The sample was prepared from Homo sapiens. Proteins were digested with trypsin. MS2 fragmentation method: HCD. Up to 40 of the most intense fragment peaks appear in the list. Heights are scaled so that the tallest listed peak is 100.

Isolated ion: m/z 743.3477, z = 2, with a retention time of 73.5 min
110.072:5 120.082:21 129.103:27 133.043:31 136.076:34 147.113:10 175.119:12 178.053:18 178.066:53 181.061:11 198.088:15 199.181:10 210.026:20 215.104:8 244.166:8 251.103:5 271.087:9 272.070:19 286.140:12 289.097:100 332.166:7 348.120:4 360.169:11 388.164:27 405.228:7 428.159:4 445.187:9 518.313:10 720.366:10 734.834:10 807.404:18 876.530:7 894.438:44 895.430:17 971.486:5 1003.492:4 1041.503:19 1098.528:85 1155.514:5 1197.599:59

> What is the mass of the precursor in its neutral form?
1484.681 Da, where the mass equals 2 times (m/z − 1.00728).

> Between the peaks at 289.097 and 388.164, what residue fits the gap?
The distance between the peaks is 99.067, which fits the residue mass of valine (V), 99.068.

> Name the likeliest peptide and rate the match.
C[Carbamidomethyl]QVGFSSSDLVMR
Probability correct: 0.99
Alternative assignments: none in contention

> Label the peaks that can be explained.
immonium F: 120.082
a1: 133.043
y1: 175.119
b2-H2O: 271.087
b2-NH3: 272.070
b2: 289.097
a3: 360.169
b3: 388.164
y3: 405.228
b4-NH3: 428.159
b4: 445.187
y4: 518.313
y6: 720.366
parent-NH3^2+: 734.834
y7: 807.404
y8: 894.438
y9: 1041.503
y10: 1098.528
y11: 1197.599

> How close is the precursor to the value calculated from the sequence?
By calculation the m/z is 743.3449, which means an error of +3.8 ppm.

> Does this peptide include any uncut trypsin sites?
No site was missed.